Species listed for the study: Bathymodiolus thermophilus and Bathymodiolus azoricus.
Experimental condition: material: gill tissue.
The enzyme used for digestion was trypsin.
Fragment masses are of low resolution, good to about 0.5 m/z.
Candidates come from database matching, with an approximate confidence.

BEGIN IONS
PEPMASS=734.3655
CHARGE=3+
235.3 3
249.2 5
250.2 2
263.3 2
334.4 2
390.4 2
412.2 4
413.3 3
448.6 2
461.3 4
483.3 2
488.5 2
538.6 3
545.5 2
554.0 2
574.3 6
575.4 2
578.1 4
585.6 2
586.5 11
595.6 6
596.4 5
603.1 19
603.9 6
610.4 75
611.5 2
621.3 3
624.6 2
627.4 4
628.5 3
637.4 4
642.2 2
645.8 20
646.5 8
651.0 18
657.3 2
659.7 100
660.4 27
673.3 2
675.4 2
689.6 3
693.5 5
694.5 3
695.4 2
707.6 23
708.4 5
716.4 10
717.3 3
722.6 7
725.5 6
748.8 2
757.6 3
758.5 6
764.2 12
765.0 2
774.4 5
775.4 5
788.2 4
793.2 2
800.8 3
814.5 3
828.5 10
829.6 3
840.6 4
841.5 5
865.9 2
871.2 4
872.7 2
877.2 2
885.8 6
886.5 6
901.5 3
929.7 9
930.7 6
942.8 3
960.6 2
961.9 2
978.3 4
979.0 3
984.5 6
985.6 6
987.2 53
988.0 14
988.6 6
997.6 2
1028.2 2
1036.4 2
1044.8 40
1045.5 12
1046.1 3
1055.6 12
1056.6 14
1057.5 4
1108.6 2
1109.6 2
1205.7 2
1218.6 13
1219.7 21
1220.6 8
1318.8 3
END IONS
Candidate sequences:
  IDDSDEIIEFEHAIIAAGSR (firm, 99%)
Formula: C95H149N25O35 | Precursor mass error: +4.5 ppm | Explained intensity: 26% | Backbone bonds with an ion: 11 of 19 | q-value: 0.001 | Observed mass: 2200.075 Da
Annotated peaks: y5 at 461.3, y6 at 574.3, y6 13C at 575.4, y11^2+ at 586.5, y12^2+ at 651.0, b6 at 675.4, y13^2+ at 707.6, y8 at 758.5, y14^2+ at 764.2, b7 at 788.2, b14^2+ at 814.5, y15^2+ at 828.5, b8 at 901.5, y17^2+ at 929.7, y18^2+ at 987.2, y19^2+ at 1044.8